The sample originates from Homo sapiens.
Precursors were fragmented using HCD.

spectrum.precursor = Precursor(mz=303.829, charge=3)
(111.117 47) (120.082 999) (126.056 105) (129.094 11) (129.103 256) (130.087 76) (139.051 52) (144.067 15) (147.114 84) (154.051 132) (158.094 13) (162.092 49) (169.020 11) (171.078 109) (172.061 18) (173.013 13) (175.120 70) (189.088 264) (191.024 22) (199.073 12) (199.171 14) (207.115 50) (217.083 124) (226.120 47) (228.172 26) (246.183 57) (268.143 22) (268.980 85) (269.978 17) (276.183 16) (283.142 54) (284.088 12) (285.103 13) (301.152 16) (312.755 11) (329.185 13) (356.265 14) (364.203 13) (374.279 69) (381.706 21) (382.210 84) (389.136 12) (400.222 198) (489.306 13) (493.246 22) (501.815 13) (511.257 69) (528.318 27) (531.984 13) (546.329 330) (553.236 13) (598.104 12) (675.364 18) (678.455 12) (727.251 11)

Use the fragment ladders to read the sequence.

The neutral mass is 908.465 Da for the 3+ precursor at m/z 303.829.

y ions: C-terminus first, starting mass water plus a proton (19.018):
y1 147.114: +128.096 = K
y2 246.183: +99.069 = V
y3 374.279: +128.096 = K
y4 489.306: +115.027 = D
y5 546.329: +57.023 = G
Step from the last y ion to MH+: 363.14 = a gap that this step does not resolve

Partial sequence: <363.14>GDKVK.

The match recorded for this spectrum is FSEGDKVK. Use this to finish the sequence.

Gap 363.14 -> FSE (363.143)
Peptide mass: 908.460 Da (calculated).

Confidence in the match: 99%
Identified fragments: 147.11 y1, 246.18 y2, 374.28 y3, 489.31 y4, 546.33 y5, 381.71 y7^2+, 129.10 y1-18, 130.09 y1-17, 228.17 y2-18, 356.27 y3-18, 528.32 y5-18, 329.19 y6-18^2+, 207.12 a2, 189.09 internal-SE-28, 199.07 internal-SE-18, 217.08 internal-SE, 301.15 internal-GDK, 389.14 internal-SEGD, 400.22 internal-GDKV, 120.08 imm(F)